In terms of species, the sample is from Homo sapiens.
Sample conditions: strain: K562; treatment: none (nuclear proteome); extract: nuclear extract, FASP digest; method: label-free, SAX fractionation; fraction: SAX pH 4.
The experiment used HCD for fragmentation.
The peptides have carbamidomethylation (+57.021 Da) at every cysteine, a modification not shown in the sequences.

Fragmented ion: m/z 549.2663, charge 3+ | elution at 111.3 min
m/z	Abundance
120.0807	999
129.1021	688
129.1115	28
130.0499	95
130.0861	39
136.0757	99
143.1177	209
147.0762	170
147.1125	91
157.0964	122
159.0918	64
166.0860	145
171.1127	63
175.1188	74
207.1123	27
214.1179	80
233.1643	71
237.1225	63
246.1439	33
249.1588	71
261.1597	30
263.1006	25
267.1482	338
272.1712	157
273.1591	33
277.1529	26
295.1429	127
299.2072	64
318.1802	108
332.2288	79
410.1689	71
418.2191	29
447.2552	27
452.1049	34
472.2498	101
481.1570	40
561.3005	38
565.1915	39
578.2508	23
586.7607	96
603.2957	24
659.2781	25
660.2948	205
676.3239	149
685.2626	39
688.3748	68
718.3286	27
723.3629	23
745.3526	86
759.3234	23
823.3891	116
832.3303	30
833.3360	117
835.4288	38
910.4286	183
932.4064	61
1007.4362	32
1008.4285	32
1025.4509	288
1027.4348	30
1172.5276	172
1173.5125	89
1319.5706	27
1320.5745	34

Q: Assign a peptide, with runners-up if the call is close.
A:
1) GVGIFFDSFDNDGKK (99%)

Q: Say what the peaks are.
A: 147.1125 (y_1), 332.2288 (y_3), 447.2552 (y_4), 561.3005 (y_5), 676.3239 (y_6), 910.4286 (y_8), 1025.4509 (y_9), 1172.5276 (y_10), 586.7607 (y_10++), 1319.5706 (y_11), 660.2948 (y_11++), 745.3526 (y_13++), 157.0964 (b_2), 214.1179 (b_3), 823.3891 (b_8), 130.0861 (y_1-NH3), 1007.4362 (y_9-H2O), 1008.4285 (y_9-NH3), 578.2508 (y_10-NH3++), 129.1021 (a_2), 143.1177 (internal-GI-CO), 171.1127 (internal-GI), 233.1643 (internal-IF-CO), 261.1597 (internal-IF), 263.1006 (internal-FD), 267.1482 (internal-FF-CO), 295.1429 (internal-FF), 318.1802 (internal-GIF), 410.1689 (internal-FFD), 120.0807 (imm. F), 1320.5745 (y_11 13C)

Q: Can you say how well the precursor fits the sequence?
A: The calculated m/z equals 549.2667; accordingly, the error equals -0.8 ppm.